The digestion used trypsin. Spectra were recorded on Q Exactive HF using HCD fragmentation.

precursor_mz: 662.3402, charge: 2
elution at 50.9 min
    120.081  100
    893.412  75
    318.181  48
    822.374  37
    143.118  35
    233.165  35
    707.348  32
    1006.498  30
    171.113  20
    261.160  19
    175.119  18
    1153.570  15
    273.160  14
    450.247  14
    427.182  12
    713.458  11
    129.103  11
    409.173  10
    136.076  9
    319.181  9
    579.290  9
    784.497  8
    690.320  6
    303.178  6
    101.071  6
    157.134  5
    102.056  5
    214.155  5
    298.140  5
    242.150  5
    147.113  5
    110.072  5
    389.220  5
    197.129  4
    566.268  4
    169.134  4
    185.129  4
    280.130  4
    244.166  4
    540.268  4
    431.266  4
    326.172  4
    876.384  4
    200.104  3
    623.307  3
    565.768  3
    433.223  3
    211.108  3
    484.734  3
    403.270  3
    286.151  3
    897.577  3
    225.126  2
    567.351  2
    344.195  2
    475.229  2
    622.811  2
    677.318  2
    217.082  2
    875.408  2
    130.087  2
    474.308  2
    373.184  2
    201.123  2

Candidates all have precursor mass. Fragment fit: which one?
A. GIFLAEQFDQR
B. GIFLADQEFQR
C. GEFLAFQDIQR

B, that is, GIFLADQEFQR. Matching b and y ions: 9 for A, 12 for B and 2 for C.

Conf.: confident, 99%
Labelled peaks:
- 175.12: y1
- 303.18: y2
- 450.25: y3
- 579.29: y4
- 707.35: y5
- 822.37: y6
- 893.41: y7
- 1006.50: y8
- 1153.57: y9
- 171.11: b2
- 318.18: b3
- 431.27: b4
- 286.15: y2-NH3
- 433.22: y3-NH3
- 690.32: y5-NH3
- 875.41: y7-H2O
- 876.38: y7-NH3
- 143.12: a2
- 403.27: a4
- 157.13: internal LA-CO
- 185.13: internal LA
- 233.17: internal IF-CO
- 261.16: internal IF
- 101.07: imm Q
- 102.06: imm E
- 120.08: imm F